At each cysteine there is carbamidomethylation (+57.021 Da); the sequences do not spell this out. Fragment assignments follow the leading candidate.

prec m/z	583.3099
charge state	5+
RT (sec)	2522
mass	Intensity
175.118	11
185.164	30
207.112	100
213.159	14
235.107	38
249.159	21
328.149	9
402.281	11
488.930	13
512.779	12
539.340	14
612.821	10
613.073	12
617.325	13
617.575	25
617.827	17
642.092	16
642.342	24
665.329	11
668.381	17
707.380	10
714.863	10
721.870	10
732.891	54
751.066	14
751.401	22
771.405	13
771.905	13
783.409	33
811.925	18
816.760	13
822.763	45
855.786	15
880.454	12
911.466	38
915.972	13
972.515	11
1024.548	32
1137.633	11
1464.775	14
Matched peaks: 175.118 -> y1 +R, 402.281 -> y3 +VK, 539.340 -> y4 +H, 668.381 -> y5 +E, 783.409 -> y6 +D, 911.466 -> y7 +Q, 1024.548 -> y8 +L, 512.779 -> y8++, 1137.633 -> y9 +I, 1464.775 -> y12 +PTE, 732.891 -> y12++, 488.930 -> y12+++, 811.925 -> y14++ +GT, 880.454 -> y15++ +H, 915.972 -> y16++ +A, 972.515 -> y17++ +I, 751.066 -> y20+++ +GHL, 822.763 -> y22+++ +SQ, 855.786 -> y23+++ +V, 235.107 -> b2 +AY, 207.112 -> a2, 185.164 -> IV-CO internal, 213.159 -> IV internal, 328.149 -> PTE internal, 751.401 -> y20+++ isotope
Possible sequences:
1. AYIVSQGHLIAHGTPTEILQDEHVKR [99%]
Mods: none
Calculated mass: 2911.5304 Da
Cleavages seen: 17 of 25
Stretches of unproven order: A1-Y2, S5-Q6, G7-L9, G13-T14, P15-E17, V24-K25

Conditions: Digestion protease: trypsin. Instrument and fragmentation method: Orbitrap Fusion Lumos, HCD.